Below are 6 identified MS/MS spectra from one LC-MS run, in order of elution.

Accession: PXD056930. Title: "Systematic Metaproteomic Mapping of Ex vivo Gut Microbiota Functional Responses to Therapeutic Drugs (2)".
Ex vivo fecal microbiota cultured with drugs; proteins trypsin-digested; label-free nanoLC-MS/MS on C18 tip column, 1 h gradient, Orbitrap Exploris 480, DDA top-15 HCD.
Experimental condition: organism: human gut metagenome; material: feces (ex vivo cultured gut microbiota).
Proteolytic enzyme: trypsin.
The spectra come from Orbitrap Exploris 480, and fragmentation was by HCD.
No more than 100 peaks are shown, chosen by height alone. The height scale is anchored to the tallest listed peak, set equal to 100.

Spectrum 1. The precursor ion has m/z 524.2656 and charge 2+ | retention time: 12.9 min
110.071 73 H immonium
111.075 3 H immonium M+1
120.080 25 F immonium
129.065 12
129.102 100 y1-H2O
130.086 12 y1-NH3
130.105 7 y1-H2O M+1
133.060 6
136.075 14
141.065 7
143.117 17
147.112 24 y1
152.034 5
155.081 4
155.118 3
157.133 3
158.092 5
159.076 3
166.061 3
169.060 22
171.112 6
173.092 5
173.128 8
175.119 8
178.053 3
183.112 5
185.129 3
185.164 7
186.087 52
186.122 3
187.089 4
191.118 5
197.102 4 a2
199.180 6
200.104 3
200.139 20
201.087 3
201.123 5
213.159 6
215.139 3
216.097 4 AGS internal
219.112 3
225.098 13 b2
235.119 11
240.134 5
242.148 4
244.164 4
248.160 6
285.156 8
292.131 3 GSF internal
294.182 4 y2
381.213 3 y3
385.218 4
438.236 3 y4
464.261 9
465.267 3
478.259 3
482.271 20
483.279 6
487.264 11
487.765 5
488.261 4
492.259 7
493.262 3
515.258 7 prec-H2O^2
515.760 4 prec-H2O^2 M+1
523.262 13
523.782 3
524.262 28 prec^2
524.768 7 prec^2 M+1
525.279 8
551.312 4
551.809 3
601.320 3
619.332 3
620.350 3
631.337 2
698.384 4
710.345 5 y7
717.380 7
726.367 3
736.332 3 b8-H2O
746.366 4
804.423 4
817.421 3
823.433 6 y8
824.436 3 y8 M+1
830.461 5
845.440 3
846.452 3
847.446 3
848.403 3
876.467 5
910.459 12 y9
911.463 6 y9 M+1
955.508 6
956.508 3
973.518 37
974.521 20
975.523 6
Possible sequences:
1) HSLSNAGSFK [0.99]
Probable second peptide in the scan: GQVLAKPGSIHPHTK (3+, m/z 523.97): 186.087 is b2, 248.160 is y2, 285.156 is b3, 385.218 is y3, 482.271 is y4, 619.332 is y5, 876.467 is y8, 973.518 is y9

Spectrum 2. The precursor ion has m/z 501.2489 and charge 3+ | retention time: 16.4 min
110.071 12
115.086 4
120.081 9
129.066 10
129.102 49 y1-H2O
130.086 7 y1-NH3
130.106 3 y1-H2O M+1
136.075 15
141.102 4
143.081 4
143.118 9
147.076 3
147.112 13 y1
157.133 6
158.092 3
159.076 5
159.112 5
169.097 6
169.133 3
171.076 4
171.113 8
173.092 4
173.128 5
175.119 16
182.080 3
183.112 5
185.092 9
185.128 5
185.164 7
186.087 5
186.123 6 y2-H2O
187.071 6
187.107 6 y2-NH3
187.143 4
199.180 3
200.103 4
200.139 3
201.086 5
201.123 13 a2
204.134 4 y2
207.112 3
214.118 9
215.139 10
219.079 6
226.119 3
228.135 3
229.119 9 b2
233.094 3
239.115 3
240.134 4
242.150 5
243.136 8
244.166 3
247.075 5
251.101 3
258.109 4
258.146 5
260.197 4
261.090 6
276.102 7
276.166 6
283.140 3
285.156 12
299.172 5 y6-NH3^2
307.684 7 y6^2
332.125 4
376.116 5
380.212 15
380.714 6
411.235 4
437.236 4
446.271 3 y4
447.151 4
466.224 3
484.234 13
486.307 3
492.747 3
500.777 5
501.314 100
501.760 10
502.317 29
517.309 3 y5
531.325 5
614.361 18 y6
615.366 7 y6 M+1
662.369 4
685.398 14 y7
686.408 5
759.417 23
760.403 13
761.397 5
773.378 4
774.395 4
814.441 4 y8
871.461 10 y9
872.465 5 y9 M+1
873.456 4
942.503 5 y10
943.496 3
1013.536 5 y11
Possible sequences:
1) IDMEAAGEAPANKGK [0.99]

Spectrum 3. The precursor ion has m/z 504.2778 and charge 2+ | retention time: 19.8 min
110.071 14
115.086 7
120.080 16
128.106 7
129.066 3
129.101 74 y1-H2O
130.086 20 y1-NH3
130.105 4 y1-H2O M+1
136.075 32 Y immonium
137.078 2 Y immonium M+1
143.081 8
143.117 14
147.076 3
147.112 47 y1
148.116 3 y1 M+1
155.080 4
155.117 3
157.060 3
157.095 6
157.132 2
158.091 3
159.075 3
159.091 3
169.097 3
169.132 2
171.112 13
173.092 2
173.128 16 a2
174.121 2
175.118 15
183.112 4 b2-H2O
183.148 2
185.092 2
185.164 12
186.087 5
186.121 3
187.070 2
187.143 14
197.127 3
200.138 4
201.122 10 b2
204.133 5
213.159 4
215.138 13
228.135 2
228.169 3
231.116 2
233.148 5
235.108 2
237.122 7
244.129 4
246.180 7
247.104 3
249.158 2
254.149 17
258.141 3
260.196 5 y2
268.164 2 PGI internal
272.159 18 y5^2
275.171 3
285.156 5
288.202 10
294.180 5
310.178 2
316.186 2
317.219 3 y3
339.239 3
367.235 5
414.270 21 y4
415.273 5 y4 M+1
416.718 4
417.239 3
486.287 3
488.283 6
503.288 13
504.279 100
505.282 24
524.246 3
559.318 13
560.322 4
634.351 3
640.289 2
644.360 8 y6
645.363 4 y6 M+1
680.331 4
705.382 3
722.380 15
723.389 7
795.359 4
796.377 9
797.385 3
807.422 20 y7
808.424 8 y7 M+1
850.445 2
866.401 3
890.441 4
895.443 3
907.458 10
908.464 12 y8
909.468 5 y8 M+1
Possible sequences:
1) VTYTEPGIK [0.90]

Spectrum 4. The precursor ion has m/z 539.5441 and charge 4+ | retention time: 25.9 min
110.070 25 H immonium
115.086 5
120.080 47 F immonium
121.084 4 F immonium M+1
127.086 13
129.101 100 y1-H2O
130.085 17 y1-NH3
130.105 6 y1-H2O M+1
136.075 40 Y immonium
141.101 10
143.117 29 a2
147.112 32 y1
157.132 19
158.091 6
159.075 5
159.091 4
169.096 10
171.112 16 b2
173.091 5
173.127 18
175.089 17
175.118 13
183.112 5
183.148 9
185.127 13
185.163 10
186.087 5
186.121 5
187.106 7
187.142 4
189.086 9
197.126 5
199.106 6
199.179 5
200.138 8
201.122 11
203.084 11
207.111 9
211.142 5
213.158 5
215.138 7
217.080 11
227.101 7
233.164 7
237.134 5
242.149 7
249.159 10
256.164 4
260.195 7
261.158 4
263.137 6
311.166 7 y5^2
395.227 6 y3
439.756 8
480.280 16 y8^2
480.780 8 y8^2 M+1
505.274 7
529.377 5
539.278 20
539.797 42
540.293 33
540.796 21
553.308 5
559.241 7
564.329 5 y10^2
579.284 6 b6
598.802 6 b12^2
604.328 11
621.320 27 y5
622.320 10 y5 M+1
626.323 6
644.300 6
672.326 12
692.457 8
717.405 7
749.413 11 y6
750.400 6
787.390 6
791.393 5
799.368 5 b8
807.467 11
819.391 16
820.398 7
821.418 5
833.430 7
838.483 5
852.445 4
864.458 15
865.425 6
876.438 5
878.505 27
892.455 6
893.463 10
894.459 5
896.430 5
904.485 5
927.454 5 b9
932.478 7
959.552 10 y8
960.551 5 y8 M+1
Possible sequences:
1) GLVHGDYGKTPAPIKPEFTK [0.99]

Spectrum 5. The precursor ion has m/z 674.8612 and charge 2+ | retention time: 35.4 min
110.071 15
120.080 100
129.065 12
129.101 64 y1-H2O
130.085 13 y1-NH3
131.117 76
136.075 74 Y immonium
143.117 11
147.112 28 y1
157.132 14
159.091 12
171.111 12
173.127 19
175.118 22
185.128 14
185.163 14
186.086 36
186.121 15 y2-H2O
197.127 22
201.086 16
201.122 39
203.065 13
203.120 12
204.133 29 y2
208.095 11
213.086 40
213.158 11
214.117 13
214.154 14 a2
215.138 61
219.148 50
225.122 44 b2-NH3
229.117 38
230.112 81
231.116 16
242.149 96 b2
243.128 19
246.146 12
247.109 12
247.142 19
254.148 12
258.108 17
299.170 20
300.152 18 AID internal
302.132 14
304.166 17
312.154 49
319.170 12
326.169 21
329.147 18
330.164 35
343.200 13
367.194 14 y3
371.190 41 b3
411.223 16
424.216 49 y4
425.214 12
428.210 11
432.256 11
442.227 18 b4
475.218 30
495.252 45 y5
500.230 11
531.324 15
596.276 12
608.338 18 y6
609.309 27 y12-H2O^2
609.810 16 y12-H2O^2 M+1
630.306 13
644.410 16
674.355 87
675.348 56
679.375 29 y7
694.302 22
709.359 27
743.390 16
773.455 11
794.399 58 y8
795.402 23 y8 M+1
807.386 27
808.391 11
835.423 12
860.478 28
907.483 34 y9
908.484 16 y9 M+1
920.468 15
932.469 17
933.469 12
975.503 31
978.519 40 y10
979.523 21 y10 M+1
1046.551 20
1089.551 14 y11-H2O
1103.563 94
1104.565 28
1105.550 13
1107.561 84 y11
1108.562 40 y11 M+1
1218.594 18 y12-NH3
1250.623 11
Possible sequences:
1) IQEAIDALAGYGK [0.99]

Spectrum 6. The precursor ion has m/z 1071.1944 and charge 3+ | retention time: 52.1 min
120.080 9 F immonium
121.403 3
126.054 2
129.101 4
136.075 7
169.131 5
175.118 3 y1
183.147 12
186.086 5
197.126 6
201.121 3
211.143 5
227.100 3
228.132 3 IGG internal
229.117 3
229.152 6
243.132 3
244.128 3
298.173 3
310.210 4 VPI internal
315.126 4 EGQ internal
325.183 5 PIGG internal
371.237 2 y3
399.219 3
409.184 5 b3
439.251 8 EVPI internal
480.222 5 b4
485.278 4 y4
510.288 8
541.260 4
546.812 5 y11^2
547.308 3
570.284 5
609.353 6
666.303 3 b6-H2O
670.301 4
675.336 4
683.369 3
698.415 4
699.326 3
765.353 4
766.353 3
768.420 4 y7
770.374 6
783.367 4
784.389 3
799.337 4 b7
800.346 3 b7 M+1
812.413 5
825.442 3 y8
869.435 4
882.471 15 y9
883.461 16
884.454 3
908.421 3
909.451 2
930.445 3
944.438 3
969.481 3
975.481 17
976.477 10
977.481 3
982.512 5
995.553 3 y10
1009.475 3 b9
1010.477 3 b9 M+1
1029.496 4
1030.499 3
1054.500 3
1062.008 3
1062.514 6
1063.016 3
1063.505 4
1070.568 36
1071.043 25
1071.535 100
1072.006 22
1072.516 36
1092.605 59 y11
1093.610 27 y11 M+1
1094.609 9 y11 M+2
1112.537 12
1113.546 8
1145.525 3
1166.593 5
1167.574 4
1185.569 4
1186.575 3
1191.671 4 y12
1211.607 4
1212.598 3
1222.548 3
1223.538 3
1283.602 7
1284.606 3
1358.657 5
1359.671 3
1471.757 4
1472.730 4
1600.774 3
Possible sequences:
1) FFNAFGDPIDGGPEIEGQEVPIGGPSVNPVR [0.90]